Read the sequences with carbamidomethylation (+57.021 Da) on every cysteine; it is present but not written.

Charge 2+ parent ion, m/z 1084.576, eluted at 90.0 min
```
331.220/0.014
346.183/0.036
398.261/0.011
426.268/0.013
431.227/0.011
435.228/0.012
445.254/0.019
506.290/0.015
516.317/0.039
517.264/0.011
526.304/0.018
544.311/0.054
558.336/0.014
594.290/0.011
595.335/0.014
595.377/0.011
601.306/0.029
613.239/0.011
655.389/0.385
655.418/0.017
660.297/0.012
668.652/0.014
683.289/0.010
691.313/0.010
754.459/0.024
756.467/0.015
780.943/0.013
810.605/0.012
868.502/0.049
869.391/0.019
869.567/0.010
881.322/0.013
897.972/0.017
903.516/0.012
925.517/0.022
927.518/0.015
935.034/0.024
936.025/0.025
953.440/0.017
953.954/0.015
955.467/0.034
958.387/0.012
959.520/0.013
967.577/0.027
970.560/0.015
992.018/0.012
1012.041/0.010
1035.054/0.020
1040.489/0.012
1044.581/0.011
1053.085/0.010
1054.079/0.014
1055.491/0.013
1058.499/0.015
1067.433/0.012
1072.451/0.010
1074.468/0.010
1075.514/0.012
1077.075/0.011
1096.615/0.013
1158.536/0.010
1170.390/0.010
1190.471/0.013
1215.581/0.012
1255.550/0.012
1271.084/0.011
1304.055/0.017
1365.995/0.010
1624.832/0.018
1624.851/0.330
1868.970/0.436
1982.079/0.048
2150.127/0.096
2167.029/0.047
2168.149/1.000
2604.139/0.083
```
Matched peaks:
346.18 y3 +GNR
445.25 y4 +V
558.34 y5 +I
655.39 y6 +P
754.46 y7 +V
868.50 y8 +N
967.58 y9 +V
1096.62 y10 +E
1624.85 y15
1868.97 y17 +PF
1035.05 y19(2+) +SL
544.31 b5
925.52 b9
526.30 b5-H2O
516.32 a5
2168.15 p
Best hit: VSLPFPGNLM(ox)EVNVPIVGNR (prob. 0.99)
Modifications: oxidation on M10
Chemical formula: C97H158N26O28S
Monoisotopic mass: 2167.1460 Da
Intensity explained: 70%
Bond coverage: 12 of 19
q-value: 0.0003
Source protein: Acrosin (LOC116037490, A0A8C9XPT4)
Residues: 524-543
Order not shown by the fragments: S2-L3, P4-F5, P6-L9, G18-R20

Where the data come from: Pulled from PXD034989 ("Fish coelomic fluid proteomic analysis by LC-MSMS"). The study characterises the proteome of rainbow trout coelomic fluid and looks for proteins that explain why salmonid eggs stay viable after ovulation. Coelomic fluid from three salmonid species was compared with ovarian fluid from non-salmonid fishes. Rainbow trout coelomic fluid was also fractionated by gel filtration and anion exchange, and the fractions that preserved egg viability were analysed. Proteolytic enzyme: trypsin. Instrument used: timsTOF Pro.